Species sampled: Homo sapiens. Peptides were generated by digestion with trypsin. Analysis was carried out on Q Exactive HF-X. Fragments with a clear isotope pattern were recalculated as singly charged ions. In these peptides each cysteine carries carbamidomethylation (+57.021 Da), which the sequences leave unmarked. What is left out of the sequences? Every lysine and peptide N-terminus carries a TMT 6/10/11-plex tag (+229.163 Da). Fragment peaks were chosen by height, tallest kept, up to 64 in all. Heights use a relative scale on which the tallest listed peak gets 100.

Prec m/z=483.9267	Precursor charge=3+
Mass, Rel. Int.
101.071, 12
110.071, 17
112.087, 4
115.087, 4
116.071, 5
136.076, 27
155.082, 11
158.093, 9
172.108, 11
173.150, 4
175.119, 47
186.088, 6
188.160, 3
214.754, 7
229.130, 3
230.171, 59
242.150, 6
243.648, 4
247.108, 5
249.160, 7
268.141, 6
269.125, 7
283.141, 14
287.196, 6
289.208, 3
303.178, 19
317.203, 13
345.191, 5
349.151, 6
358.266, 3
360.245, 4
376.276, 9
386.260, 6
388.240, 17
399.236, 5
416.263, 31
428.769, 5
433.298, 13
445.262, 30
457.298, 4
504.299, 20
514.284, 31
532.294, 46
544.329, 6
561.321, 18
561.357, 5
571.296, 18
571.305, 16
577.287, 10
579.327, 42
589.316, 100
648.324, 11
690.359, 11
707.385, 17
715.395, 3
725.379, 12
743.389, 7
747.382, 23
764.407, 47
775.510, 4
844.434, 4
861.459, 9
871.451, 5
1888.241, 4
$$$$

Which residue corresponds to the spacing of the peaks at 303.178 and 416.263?
The gap is 113.085, which matches leucine or isoleucine (L/I), residue mass 113.084.

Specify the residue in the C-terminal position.
Arginine (R)

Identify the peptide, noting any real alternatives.
SAGSGPGQYLQR 99%

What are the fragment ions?
175.12 is y1 +R; 303.18 is y2 +Q; 416.26 is y3 +L; 579.33 is y4 +Y; 707.39 is y5 +Q; 764.41 is y6 +G; 861.46 is y7 +P; 317.20 is b1 +S; 388.24 is b2 +A; 445.26 is b3 +G; 532.29 is b4 +S; 589.32 is b5 +G; 743.39 is b7 +PG; 871.45 is b8 +Q; 158.09 is y1-17; 399.24 is y3-17; 690.36 is y5-17; 747.38 is y6-17; 844.43 is y7-17; 514.28 is b4-18; 571.31 is b5-18; 725.38 is b7-18; 289.21 is a1; 360.25 is a2; 504.30 is a4; 561.32 is a5; 715.40 is a7; 155.08 is int GP; 186.09 is int GQ; 242.15 is int LQ; 283.14 is int PGQ; 349.15 is int GQY; 101.07 is Q immonium; 112.09 is R-17 immonium; 136.08 is Y immonium; 230.17 is intact tag

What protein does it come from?
Carnitine O-palmitoyltransferase 2, mitochondrial (CPT2, P23786), residues 26 to 37.

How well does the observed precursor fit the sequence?
The calculated m/z equals 483.9264; accordingly, the error equals +0.5 ppm.

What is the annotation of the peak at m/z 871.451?
m/z 871.451, ion b8, the first 8 residues (SAGSGPGQ), charge 1+.

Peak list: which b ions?
b1, b2, b3, b4, b5, b7 and b8.